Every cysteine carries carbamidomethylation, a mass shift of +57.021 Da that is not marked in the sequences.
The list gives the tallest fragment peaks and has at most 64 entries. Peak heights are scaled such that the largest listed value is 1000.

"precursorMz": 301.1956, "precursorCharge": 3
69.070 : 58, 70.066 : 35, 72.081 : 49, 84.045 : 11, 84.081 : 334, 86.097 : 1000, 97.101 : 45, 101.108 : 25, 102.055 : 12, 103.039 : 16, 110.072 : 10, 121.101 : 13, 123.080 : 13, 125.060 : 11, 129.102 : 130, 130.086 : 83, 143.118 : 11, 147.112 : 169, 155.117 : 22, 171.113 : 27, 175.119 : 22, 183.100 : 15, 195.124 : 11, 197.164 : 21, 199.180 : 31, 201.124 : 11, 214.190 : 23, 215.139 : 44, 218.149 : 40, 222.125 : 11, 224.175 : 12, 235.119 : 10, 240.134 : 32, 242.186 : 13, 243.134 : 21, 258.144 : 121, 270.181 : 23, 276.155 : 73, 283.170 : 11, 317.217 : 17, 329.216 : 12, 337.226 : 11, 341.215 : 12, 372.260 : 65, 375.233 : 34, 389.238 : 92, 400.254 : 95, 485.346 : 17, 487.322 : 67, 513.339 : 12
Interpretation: KISAIIEK - 99%
Modified residues: none | Molecular formula: C41H76N10O12 | Explained intensity: 78% | Cleavages seen: 6 of 7 | Protein match: Protein Red (Ik, Q9Z1M8) | Residues whose order the peaks leave open: K1-I2
Ion assignments: 147.112 = y1+, 276.155 = y2+, 389.238 = y3+, 195.124 = y3++, 242.186 = b2+, 329.216 = b3+, 400.254 = b4+, 513.339 = b5+, 129.102 = y1-H2O+, 130.086 = y1-NH3+, 258.144 = y2-H2O+, 224.175 = b2-H2O+, 101.108 = a1+, 214.190 = a2+, 372.260 = a4+, 485.346 = a5+, 201.124 = internal-IS, 215.139 = internal-IE-CO, 243.134 = internal-IE, 84.045 = E-H2O immonium, 84.081 = K-NH3 immonium, 86.097 = L/I immonium, 102.055 = E immonium

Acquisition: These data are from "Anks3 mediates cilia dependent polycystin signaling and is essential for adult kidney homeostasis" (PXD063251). The biological material was derived from Mus musculus. Sample conditions: strain: Pkd1 flox/flox; Pax8rtTA; TetOCre; material: primary kidney cell culture; extract: anti-Anks3 immunoprecipitate, 75 kDa gel band. The proteins had been digested by trypsin. Mass spectrometer: Q Exactive Plus.